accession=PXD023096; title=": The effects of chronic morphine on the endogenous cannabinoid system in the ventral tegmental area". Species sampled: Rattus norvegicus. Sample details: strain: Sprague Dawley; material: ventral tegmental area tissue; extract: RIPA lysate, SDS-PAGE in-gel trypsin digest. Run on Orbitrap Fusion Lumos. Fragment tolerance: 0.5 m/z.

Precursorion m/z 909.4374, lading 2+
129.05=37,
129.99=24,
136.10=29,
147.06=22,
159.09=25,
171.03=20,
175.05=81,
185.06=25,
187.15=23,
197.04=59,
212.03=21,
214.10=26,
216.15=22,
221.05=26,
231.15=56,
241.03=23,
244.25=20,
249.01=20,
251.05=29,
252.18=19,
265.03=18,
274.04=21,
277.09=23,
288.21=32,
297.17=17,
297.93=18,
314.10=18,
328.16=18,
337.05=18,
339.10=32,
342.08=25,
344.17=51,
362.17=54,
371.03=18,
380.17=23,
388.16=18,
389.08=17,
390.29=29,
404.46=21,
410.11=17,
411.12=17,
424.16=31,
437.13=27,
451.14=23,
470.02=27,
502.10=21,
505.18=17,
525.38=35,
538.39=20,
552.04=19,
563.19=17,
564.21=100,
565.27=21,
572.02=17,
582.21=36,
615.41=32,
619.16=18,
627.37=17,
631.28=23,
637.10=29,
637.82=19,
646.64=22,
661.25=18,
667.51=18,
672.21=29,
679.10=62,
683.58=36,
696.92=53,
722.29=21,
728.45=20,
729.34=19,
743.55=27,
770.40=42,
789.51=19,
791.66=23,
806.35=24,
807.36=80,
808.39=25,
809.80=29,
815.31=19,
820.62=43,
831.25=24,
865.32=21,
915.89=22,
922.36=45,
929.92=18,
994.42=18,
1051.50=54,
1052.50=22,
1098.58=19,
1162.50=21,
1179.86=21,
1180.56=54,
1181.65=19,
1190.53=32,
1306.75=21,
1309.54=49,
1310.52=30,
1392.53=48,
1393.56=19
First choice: LTFM[Oxidation]EEEDKDLYIR
Confidence in the match: almost certain
Not ruled out: none in contention
Calculated mass: 1816.8553 Da; Error: +2.7 ppm; Explained intensity: 31%; Bonds covered: 10 of 13; Protein match: Dipeptidyl peptidase 3 (Dpp3, O55096); Location: 424-437; Protein's organism: Rattus norvegicus; Observed mass: 1816.860 Da
Annotation: 136.10 imm(Y), 175.05 y1, 187.15 a2, 197.04 b2-H2O, 288.21 y2, 344.17 b3-H2O, 362.17 b3, 451.14 y3, 564.21 y4, 565.27 y4 isotope, 807.36 y6, 808.39 y6 isotope, 922.36 y7, 1051.50 y8, 1052.50 y8 isotope, 1162.50 y9-H2O, 1180.56 y9, 1181.65 y9 isotope, 1309.54 y10, 1310.52 y10 isotope